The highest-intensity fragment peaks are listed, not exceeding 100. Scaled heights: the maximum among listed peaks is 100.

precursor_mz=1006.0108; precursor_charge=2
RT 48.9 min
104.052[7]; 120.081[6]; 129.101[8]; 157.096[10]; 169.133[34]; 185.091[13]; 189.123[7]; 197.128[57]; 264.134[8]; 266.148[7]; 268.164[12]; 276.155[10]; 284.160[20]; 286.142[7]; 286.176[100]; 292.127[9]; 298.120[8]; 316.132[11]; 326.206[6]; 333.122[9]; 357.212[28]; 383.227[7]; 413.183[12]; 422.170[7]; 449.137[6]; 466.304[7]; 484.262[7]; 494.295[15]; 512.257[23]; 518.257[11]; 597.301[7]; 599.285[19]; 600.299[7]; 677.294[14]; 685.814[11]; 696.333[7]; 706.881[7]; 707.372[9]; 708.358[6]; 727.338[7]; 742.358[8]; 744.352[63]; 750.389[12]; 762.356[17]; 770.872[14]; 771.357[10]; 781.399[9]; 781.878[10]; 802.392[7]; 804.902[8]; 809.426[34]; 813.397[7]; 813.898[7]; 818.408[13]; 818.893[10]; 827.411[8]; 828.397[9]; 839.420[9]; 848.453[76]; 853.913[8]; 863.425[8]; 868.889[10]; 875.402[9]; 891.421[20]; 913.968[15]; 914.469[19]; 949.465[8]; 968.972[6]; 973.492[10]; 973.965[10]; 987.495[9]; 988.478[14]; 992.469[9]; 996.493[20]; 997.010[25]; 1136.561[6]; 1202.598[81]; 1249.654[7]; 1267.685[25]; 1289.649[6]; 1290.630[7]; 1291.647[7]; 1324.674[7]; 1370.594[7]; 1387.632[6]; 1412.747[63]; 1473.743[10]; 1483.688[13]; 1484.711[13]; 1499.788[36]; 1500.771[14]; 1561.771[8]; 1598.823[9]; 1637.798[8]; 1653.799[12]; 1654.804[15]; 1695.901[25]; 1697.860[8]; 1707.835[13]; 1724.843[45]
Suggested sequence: SPMPVSPIPLTFPENQKE
Match confidence: 99%
Calculated monoisotopic mass: 2010.0132 Da; Precursor mass error: -3.1 ppm; Explained intensity: 53%; Bond coverage: 12 of 17; Measured neutral mass: 2010.007 Da; Stretches of unproven order: S1-P2, P9-L10, P13-E14, N15-Q16, K17-E18
Fragment annotation: 1202.598 (y10) | 848.453 (y15++) | 1412.747 (y12) | 744.352 (y6) | 197.128 (int. PV) | 1499.788 (y13) | 809.426 (b8) | 169.133 (int. PV-CO) | 1267.685 (b12) | 1695.901 (y15) | 997.010 (p-H2O++) | 512.257 (b5) | 891.421 (y7) | 284.160 (int. PVS) | 599.285 (b6) | 914.469 (y16++ isotope) | 494.295 (int. PVSPI) | 913.968 (y16++) | 185.091 (b2) | 413.183 (b4) | 750.389 (y13++) | 316.132 (b3) | 518.257 (y4) | 276.155 (y2) | 157.096 (a2) | 992.469 (y8) | 1598.823 (y14) | 298.120 (b3-H2O) | 1249.654 (b12-H2O) | 484.262 (a5) | 104.052 (immonium M) | 727.338 (y6-NH3) | 597.301 (int. PENQK) | 706.881 (y12++) | 696.333 (b7) | 266.148 (int. PVS-H2O) | 120.081 (immonium F)

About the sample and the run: Fragmentation type: HCD. The sample consists of synthetic peptides.